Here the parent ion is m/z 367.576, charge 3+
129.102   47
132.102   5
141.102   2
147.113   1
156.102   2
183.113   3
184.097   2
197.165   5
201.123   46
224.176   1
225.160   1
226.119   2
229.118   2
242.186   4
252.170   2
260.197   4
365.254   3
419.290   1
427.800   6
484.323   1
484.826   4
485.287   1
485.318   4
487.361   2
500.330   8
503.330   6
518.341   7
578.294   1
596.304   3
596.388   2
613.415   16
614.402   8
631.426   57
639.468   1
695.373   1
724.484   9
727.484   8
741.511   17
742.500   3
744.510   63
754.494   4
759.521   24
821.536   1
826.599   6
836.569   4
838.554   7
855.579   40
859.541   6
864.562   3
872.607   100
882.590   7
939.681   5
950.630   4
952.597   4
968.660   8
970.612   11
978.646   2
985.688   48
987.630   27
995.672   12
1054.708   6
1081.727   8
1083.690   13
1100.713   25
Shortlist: {"DLKIKRSKL": 0.90, "DLLKKSRKL": 0.10}
Different peptides fit this precursor.
Molecular formula: C49H93N15O13
Monoisotopic mass: 1099.7077 Da
Explained intensity: 63%
Backbone bonds with an ion: 8 of 8
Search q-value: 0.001
Taxon: Homo sapiens
Measured neutral mass: 1099.706 Da
Order taken from the database: none
Identified fragments, assuming the first: y1+ at 132.10, y2+ at 260.20, y4+ at 503.33, y4++ at 252.17, y5+ at 631.43, y6+ at 744.51, y7+ at 872.61, y8+ at 985.69, b2+ at 229.12, b6+ at 754.49, b8++ at 485.32, y2-H2O+ at 242.19, y5-H2O+ at 613.42, y5-NH3+ at 614.40, y6-NH3+ at 727.48, y7-NH3+ at 855.58, y7-H2O++ at 427.80, y8-NH3+ at 968.66, b8-NH3+ at 952.60, a2+ at 201.12, precursor+ at 1100.71, int(KRSK) at 500.33

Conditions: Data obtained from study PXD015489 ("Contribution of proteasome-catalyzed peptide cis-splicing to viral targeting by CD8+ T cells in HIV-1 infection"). This one is from Homo sapiens. The study asks whether proteasome-catalyzed peptide cis-splicing generates HLA class I-bound HIV-1 epitopes on infected cells. HLA-I peptides were immunoprecipitated from HIV-1-infected and uninfected human cell lines (C8166 T cells and CD4.221 single HLA allele transfectants) and sequenced de novo by LC-MS/MS to find spliced viral peptides. Sample conditions: strain: C8166; material: T cell line cells; treatment: uninfected; extract: HLA class I-bound peptides (W6/32 immunoprecipitation). Protease: none. What were the spectra measured on? Orbitrap Fusion Lumos.